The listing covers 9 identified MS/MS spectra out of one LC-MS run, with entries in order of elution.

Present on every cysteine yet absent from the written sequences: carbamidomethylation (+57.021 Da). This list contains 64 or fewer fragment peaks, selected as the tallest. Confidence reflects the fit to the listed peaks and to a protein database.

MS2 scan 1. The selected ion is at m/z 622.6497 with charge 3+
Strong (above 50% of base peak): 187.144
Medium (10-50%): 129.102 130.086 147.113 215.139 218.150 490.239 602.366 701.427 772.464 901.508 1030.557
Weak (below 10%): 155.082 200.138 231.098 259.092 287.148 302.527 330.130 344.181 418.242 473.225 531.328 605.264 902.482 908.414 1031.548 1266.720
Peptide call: FRADDRTLTAAEATEAK (confidence 90%)
PTMs: none; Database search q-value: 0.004
Annotation:
y1-H2O+: 129.102
y1-NH3+: 130.086
y1+: 147.113
y2-H2O+: 200.138
y2+: 218.150
b2-NH3+: 287.148
b4+: 490.239
b5+: 605.264
Probable second peptide in the scan: TIEEAVAIRDK (2+), giving b2+ 215.139, b3+ 344.181, y3+ 418.242, b4+ 473.225, y4+ 531.328, y5+ 602.366, y6+ 701.427, y7+ 772.464, y8+ 901.508, y9+ 1030.557

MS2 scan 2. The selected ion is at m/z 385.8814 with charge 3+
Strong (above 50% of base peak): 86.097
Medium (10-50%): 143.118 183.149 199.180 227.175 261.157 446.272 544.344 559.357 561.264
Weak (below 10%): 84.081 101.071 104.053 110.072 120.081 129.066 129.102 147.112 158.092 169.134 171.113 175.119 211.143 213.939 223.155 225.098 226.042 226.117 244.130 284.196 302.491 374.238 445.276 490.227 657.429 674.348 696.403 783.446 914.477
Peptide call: AGIMSHIASIR (confidence 98%)
PTMs: none; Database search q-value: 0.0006
Annotation:
L/I immonium: 86.097
a2+: 101.071
M immonium: 104.053
H immonium: 110.072
b2+: 129.066
int GI-CO: 143.118
y1-NH3+: 158.092
int GI: 171.113
y1+: 175.119
int SH: 225.098
y4+: 446.272
y5+: 559.357
y7+: 783.446

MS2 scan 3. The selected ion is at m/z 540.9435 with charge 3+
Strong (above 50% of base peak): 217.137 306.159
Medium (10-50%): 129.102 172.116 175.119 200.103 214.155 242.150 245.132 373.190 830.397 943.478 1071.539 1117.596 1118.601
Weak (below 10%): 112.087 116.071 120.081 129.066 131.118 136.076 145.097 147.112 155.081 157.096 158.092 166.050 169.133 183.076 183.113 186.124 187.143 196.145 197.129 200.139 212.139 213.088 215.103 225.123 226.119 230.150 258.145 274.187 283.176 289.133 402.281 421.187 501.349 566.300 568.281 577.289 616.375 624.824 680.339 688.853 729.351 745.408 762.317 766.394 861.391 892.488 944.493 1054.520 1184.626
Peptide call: MLQITGVVSDRDMR (confidence 99%)
PTMs: none; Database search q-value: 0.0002
Annotation:
R-NH3 immonium: 112.087
int GV-CO: 129.102
int GV: 157.096
y1-NH3+: 158.092
y1+: 175.119
int LQ-CO: 214.155
a2+: 217.137
int LQ: 242.150
b2+: 245.132
int TGV: 258.145
y2-NH3+: 289.133
y2+: 306.159
b3+: 373.190
y3+: 421.187
y10++: 568.281
y4+: 577.289
y11++: 624.824
y12-NH3++: 680.339
y12++: 688.853
y6-NH3+: 762.317
y7-NH3+: 861.391

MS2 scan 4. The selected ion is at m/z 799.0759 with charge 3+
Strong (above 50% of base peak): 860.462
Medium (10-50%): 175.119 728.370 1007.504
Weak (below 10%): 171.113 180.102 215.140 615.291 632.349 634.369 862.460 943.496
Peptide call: ARFEKGETLDQLM[+15.9949]PEAFAAVR (confidence 90%)
PTMs: oxidation on M13; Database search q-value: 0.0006
Annotation:
int AV: 171.113
y1+: 175.119
int TL: 215.140
b5+: 632.349
y6+: 634.369
y8+: 860.462
y9-CH4SO+: 943.496
y9+: 1007.504

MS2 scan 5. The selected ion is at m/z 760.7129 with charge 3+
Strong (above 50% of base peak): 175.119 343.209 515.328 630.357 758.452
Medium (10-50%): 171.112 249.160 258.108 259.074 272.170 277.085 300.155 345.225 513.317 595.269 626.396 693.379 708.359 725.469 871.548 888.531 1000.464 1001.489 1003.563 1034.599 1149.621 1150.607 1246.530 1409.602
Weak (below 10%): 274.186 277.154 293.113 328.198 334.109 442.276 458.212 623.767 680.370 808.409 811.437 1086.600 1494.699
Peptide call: WRDHLYEMDYLKDGIGLR (confidence 99%)
PTMs: none; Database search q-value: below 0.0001
Annotation:
int GI: 171.112
y1+: 175.119
int LY-CO: 249.160
int LY: 277.154
int YE: 293.113
y3-NH3+: 328.198
y3+: 345.225
b3+: 458.212
y5+: 515.328
b4+: 595.269
b9++: 623.767
y6+: 630.357
b5+: 708.359
y7+: 758.452
b7+: 1000.464
y9+: 1034.599
y10+: 1149.621
b9+: 1246.530
b10+: 1409.602

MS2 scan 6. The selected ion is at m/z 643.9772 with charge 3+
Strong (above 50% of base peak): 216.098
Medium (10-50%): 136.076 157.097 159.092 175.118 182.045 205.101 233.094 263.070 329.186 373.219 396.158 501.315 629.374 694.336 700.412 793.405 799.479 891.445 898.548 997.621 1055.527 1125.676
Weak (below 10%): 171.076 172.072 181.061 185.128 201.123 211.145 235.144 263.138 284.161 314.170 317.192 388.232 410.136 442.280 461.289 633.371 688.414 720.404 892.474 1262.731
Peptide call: DM[+15.9949]FIGKDNSWSFIPTR (confidence 85%)
PTMs: oxidation on M2; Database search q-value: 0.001
Annotation:
W immonium: 159.092
y1+: 175.118
y4-NH3++: 235.144
b2+: 263.070
y5++: 317.192
y3+: 373.219
b3+: 410.136
y5+: 633.371
y6+: 720.404

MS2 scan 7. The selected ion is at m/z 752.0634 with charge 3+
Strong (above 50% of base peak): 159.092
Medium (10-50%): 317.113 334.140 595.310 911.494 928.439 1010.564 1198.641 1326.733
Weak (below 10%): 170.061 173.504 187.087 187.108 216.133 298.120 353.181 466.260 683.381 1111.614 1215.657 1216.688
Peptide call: DVNRVVLDVTSKPPGTIEWE (confidence 90%)
PTMs: none; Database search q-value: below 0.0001
Annotation:
W immonium: 159.092
a2+: 187.108
int SK: 216.133
y2+: 334.140
int PPGT: 353.181
int PPGTIE: 595.310
b6+: 683.381
b8+: 911.494
y8+: 928.439
b9+: 1010.564
b10+: 1111.614
b11+: 1198.641
b12+: 1326.733

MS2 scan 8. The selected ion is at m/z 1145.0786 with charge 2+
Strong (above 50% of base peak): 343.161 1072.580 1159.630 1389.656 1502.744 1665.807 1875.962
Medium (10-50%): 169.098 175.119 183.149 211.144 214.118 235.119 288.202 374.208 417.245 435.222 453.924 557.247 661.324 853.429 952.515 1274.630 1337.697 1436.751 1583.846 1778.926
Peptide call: INDAPLYIDDSPNMTLVEIR (confidence 99%)
PTMs: none; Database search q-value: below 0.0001
Annotation:
int AP: 169.098
y1+: 175.119
int PL-CO: 183.149
int PL: 211.144
y2+: 288.202
b3+: 343.161
int PLY: 374.208
y3+: 417.245
y9+: 1072.580
y10+: 1159.630
y11+: 1274.630
y12+: 1389.656
y13+: 1502.744
y14+: 1665.807
y15+: 1778.926
y16+: 1875.962

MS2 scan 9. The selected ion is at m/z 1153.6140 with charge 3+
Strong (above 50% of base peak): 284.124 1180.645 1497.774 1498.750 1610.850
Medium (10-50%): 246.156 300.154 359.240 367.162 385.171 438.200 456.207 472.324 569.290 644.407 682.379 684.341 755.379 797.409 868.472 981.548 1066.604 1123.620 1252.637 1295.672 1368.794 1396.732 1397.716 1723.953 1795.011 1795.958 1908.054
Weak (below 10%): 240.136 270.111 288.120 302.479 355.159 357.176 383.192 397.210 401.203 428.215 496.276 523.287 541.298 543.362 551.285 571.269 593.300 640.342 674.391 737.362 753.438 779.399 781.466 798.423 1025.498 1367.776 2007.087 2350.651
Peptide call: DLAPADTALLDLDQVLALITTDGGPTSHTAILAR (confidence 95%)
PTMs: none; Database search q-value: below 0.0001
Annotation:
int APA: 240.136
y2+: 246.156
int PAD: 284.124
int ADT: 288.120
b3+: 300.154
int APAD: 355.159
int LDQ: 357.176
y3+: 359.240
int PADT: 385.171
b4+: 397.210
int DTAL: 401.203
int PADTA: 456.207
y4+: 472.324
y5+: 543.362
int PADTAL: 569.290
y6+: 644.407
y7+: 781.466
y16-NH3++: 797.409
y10+: 1066.604
y11+: 1123.620
y12+: 1180.645
y13+: 1295.672
y14+: 1396.732
y15+: 1497.774
y16+: 1610.850
y17+: 1723.953
y19+: 1908.054

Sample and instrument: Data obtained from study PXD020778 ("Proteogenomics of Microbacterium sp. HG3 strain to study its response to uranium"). The material is from Microbacterium sp. Experimental condition: strain: HG3. Digestion enzyme: trypsin. These spectra were measured on Q Exactive HF.